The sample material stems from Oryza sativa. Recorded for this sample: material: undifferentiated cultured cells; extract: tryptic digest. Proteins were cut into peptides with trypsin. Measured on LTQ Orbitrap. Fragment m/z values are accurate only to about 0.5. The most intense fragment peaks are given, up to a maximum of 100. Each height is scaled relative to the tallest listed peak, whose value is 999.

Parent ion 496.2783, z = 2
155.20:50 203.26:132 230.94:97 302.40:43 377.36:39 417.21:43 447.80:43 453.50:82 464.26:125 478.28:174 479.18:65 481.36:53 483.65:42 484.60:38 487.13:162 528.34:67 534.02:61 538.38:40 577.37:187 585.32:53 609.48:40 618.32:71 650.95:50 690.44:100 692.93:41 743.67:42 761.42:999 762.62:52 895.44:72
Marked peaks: 761.42 (y7), 577.37 (y5), 487.13 (prec-18^2), 203.26 (a2), 464.26 (y4), 690.44 (y6), 230.94 (b2), 528.34 (b5), 762.62 (y7 M+1), 377.36 (y3)
Best hit: VMALLSTEK - 0.99
Modifications: none; Chemical formula: C43H78N10O14S; Share of listed intensity explained: 64%; Bonds covered: 5 of 8; Order not fixed by the main ion series: V1-M2, T7-K9